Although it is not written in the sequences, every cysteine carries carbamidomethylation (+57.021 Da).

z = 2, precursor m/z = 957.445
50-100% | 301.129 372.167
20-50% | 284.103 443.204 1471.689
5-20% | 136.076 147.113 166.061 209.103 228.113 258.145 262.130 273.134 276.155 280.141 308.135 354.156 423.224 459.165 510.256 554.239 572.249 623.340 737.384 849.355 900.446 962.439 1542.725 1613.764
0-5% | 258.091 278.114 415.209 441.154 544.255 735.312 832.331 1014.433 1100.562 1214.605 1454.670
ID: YHAAPCNSIYNISFEK - near certain, 99%
Elemental formula: C86H124N22O26S
Residues whose order the peaks leave open: Y1-H2, P5-C6, S8-I9
Peak assignments:
y1 147.113
y2 276.155
y3 423.224
y4 510.256
y5 623.340
y6 737.384
y7 900.446
y9 1100.562
y10 1214.605
y12 1471.689
y13 1542.725
y14 1613.764
b2 301.129
b3 372.167
b4 443.204
y2-H2O 258.145
y12-NH3 1454.670
b3-H2O 354.156
a2 273.134
a4 415.209
HA internal 209.103
PC internal 258.091
YN internal 278.114
HAA internal 280.141
PCNS internal 459.165
PCNSI internal 572.249
PCNSIY internal 735.312
Imm-Y 136.076

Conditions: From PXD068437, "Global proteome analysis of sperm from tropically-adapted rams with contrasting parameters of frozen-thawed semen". Material from Ovis aries was analysed. Label-free shotgun proteomics of sperm from tropically adapted hair rams classified as high or low semen freezability based on the loss of post-thaw motility. Each ram contributed two pooled sperm samples, from odd- and even-numbered collection days, each run in technical duplicate. The aim was to find proteins linked to sperm cryotolerance. Conditions of this sample: strain: hair sheep. The digest was prepared with trypsin. These spectra were measured on Q Exactive Plus.